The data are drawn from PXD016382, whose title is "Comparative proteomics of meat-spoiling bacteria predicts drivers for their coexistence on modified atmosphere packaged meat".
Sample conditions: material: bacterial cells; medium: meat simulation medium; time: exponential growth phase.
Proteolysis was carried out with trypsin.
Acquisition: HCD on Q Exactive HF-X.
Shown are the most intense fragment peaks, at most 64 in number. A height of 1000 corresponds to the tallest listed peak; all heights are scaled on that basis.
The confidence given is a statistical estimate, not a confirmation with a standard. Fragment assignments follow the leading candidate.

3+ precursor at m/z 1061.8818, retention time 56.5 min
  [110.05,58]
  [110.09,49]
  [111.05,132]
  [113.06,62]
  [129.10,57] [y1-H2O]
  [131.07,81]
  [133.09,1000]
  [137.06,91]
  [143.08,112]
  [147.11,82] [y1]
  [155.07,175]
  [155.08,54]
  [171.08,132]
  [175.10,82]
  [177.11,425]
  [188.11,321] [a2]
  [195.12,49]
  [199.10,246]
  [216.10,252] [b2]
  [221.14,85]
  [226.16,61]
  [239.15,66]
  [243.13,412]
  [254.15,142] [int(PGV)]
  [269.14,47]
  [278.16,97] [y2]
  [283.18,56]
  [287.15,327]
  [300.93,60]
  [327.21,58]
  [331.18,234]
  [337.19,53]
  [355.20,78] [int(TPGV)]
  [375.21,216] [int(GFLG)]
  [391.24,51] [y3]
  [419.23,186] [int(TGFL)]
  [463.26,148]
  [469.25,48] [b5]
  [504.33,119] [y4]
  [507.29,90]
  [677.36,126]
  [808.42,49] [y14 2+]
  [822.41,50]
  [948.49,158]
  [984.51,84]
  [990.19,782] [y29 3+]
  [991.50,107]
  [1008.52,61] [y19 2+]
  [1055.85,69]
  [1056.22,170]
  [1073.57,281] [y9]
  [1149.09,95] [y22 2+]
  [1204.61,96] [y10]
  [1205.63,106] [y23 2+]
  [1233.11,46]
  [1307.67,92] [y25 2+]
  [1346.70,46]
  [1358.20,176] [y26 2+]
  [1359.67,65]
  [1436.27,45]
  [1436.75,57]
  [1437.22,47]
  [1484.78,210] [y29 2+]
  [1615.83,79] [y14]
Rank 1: NTPGVTGFLGSHGAGSKPNSLMPEEVDLLMK
Match confidence: highly likely
Competing matches: n/a
Modifications: none
Formula: C138H223N37O45S2
Theoretical neutral mass: 3182.5740 Da
Share of listed intensity explained: 40%
Bonds covered: 13 of 30
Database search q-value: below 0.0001
Neutral mass: 3182.624 Da